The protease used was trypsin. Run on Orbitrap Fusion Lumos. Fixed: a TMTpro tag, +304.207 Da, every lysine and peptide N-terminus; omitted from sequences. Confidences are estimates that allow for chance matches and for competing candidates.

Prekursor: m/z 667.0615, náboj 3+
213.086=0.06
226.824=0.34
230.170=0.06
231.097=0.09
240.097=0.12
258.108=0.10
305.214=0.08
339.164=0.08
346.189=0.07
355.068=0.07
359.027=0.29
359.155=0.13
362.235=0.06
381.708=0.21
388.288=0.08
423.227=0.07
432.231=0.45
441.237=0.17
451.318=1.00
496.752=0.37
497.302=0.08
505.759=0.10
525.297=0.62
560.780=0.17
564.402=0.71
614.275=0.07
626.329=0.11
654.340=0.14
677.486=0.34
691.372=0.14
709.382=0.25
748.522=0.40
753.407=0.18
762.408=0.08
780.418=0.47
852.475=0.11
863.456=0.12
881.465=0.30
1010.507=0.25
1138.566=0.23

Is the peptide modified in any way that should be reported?
No modification to report.

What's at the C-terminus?
Lysine [K].

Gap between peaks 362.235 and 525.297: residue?
A gap of 163.062 fits tyrosine (Y), residue mass 163.063.

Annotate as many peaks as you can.
y1 (451.318), y2 (564.402), y3 (677.486), y4 (748.522), b1 (362.235), b2 (525.297), b4 (709.382), b5 (780.418), b6 (881.465), b7 (1010.507), b8 (1138.566), b4-H2O (691.372), b5-H2O (762.408), b6-H2O (863.456), a2 (497.302), int. TE-H2O (213.086), int. TE (231.097), int. EQ-H2O (240.097), int. EQ (258.108), int. TEQ (359.155), int. PSATEQ (614.275), cleaved tag (305.214)

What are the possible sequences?
1) GYPSATEQIALLK - 99%

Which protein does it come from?
histidine kinase (Bd3359, Q6MI20), residues 80 to 92.

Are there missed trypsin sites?
No, none.

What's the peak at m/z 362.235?
What appears at m/z 362.235 is b1, namely the first residue (G), charge 1+.